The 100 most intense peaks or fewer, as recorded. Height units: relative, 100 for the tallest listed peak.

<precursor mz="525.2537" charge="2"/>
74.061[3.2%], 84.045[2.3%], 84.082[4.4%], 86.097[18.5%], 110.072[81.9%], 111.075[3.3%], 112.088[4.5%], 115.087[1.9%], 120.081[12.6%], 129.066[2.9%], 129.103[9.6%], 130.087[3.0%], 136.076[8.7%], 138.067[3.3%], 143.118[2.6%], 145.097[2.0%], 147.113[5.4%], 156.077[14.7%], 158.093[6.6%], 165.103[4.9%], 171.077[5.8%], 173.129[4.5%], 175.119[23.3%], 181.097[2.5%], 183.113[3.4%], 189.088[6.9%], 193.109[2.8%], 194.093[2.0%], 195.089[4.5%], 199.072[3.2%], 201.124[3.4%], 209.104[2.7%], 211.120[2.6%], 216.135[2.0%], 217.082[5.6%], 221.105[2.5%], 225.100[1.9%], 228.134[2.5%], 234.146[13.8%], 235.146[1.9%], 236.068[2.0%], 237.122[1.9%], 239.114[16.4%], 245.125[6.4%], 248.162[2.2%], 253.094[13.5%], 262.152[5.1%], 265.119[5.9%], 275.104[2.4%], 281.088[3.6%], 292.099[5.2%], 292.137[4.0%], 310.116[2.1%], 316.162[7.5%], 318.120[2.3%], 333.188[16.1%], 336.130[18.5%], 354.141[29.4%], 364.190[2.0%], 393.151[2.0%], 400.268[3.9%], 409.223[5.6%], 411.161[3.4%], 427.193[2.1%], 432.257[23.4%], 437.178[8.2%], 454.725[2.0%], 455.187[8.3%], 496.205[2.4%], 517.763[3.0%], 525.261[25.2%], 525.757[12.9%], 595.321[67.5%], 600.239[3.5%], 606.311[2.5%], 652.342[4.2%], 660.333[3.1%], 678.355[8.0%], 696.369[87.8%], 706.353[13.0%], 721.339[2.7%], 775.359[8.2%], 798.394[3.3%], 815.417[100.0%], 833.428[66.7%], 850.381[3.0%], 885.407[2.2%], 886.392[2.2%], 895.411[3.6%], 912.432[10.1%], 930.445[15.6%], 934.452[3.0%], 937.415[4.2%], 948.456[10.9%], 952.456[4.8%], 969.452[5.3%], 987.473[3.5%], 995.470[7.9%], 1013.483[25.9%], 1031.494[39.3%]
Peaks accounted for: 815.42 = y(7)-18, 696.37 = y(6), 110.07 = immonium H, 595.32 = y(5), 833.43 = y(7), 354.14 = b(3), 432.26 = y(4), 175.12 = y(1), 336.13 = b(3)-18, 239.11 = int HT, 333.19 = y(3), 930.45 = y(8)-18, 253.09 = int DH, 948.46 = y(8), 136.08 = immonium Y, 455.19 = b(4), 437.18 = b(4)-18, 678.36 = y(6)-18, 316.16 = y(3)-17, 189.09 = a(2), 158.09 = y(1)-17, 245.13 = y(2)-17, 265.12 = int TY, 217.08 = b(2), 262.15 = y(2), 112.09 = immonium R-17, 600.24 = b(5)-18, 111.08 = immonium H isotope, 74.06 = a(1), 199.07 = b(2)-18, 211.12 = int HT-28, 221.11 = int HT-18, 427.19 = a(4), 364.19 = int TYV, 225.10 = int DH-28, 237.12 = int TY-28
Plausible peptides: {"TDHTYVASR": 0.99}
Chemical formula: C44H68N14O16 | Mass error: -0.9 ppm | Intensity explained: 64% | Bond coverage: 8 of 8 | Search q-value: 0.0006 | Protein: BCAS2 protein (SMACR_03234, A0A8S8ZWN6) | Organism: Sordaria macrospora | Measured neutral mass: 1048.493 Da | Order taken from the database: none

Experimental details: The biological source of the sample is Sordaria macrospora. Mycelium ground in liquid nitrogen, lysed, SDS-denatured; biotinylated proteins enriched on Strep-Tactin Sepharose, short SDS-PAGE, in-gel trypsin digest, C18 StageTips; nanoLC C18 50 cm, Q Exactive HF, HCD, label-free quantification (MaxQuant). Sample conditions: material: mycelium; medium: Sordaria Westergaard's medium with 50 nM biotin and 40 mg/L arginine; time: 4 days growth; treatment: biotin boost 10 µM, 30 min; extract: biotin affinity purification (Strep-Tactin). Digest: trypsin. Spectra were acquired on Q Exactive HF. Multiply charged fragments may be listed at their singly charged m/z, since the data were charge-deconvoluted.